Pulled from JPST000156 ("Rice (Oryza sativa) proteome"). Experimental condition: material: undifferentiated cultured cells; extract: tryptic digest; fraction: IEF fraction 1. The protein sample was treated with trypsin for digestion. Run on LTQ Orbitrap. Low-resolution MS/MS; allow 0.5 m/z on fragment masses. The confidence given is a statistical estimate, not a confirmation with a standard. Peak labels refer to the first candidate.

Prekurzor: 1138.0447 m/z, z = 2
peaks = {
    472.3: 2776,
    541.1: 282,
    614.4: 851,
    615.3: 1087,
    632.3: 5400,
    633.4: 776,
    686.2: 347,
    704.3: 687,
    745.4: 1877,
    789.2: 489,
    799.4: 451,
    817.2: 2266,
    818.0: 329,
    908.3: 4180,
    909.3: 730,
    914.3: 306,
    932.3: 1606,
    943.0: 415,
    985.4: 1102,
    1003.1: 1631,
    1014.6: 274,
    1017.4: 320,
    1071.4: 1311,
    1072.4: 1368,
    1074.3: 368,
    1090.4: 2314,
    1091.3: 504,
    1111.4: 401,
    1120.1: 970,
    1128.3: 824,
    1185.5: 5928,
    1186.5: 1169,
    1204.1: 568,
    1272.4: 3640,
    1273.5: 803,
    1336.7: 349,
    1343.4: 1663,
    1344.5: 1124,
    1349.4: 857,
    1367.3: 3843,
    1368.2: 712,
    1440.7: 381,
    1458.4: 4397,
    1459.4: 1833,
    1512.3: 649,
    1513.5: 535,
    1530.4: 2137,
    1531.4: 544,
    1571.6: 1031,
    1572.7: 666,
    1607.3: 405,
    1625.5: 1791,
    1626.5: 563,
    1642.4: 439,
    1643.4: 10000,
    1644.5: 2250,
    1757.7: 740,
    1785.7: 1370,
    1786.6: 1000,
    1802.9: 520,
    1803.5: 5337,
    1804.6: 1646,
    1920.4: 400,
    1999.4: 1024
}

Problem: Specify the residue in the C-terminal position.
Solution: Lysine (K)

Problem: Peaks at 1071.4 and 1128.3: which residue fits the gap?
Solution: Delta = 56.9; match: glycine (G) (residue mass 57.0).

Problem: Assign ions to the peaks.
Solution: 472.3: y4, 632.3: y5 +C(cam), 745.4: y6 +I, 908.3: y7 +Y, 1071.4: y8 +Y, 1128.3: y9 +G, 1185.5: y10 +G, 1272.4: y11 +S, 1343.4: y12 +A, 1458.4: y13 +D, 1571.6: y14 +I, 1757.7: y16 +DA, 1017.4: y18^2 +LY, 704.3: b7, 817.2: b8 +I, 932.3: b9 +D, 1003.1: b10 +A, 1090.4: b11 +S, 1367.3: b14 +GGY, 1530.4: b15 +Y, 1643.4: b16 +I, 1803.5: b17 +C(cam), 1111.4: y9-NH3, 686.2: b7-H2O, 799.4: b8-H2O, 914.3: b9-H2O, 985.4: b10-H2O, 1072.4: b11-H2O, 1349.4: b14-H2O, 1785.7: b17-H2O, 789.2: a8, 615.3: b6-H2O or y5-NH3, 1625.5: b16-H2O or y15-NH3, 818.0: b8 13C, 909.3: y7 13C, 1091.3: b11 13C, 1186.5: y10 13C, 1273.5: y11 13C, 1344.5: y12 13C, 1368.2: b14 13C, 1459.4: y13 13C, 1531.4: b15 13C, 1572.7: y14 13C, 1644.5: b16 13C, 1786.6: b17-H2O 13C, 1804.6: b17 13C

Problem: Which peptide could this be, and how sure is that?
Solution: AGILYDAIDASGGYYIC(cam)PVEK, 99%

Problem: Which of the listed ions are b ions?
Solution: b7, b8, b9, b10, b11, b14, b15, b16 and b17.

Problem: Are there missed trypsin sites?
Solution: No site was missed.

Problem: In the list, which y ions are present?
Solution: y4, y5, y6, y7, y8, y9, y10, y11, y12, y13, y14, y16 and y18.